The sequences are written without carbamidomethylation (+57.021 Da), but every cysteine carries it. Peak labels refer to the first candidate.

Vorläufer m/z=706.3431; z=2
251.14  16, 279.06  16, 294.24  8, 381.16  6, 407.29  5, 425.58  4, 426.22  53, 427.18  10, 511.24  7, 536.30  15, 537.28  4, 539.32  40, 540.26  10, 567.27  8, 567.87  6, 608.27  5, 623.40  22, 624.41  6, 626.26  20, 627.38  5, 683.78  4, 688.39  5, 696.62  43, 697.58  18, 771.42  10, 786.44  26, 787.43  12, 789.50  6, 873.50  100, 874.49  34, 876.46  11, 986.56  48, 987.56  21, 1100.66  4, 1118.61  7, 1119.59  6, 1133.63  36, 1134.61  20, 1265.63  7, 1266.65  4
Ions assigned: 294.24 [y2 +FK], 407.29 [y3 +I], 536.30 [y4 +E], 623.40 [y5 +S], 786.44 [y6 +Y], 873.50 [y7 +S], 986.56 [y8 +I], 1133.63 [y9 +F], 567.27 [y9^2+], 279.06 [b2 +DY], 426.22 [b3 +F], 539.32 [b4 +I], 626.26 [b5 +S], 789.50 [b6 +Y], 876.46 [b7 +S], 1118.61 [b9 +EI], 1265.63 [b10 +F], 608.27 [b5-18], 771.42 [b6-18], 1100.66 [b9-18], 251.14 [a2], 511.24 [a4], 427.18 [b3 iso1], 537.28 [y4 iso1], 540.26 [b4 iso1], 624.41 [y5 iso1], 627.38 [b5 iso1], 787.43 [y6 iso1], 874.49 [y7 iso1], 987.56 [y8 iso1], 1119.59 [b9 iso1], 1134.61 [y9 iso1], 1266.65 [b10 iso1]
Top candidate: DYFISYSEIFK, probability 0.99
Calculated mass: 1410.6707 Da | Precursor error: +0.6 ppm | Cleavages seen: 9 of 10 | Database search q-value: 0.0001 | Precursor neutral mass: 1410.672 Da

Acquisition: The analysed material came from Eubacterium limosum. Protease used: trypsin. The data come from Orbitrap Fusion. The fragment scans are low resolution (about ±0.5 m/z).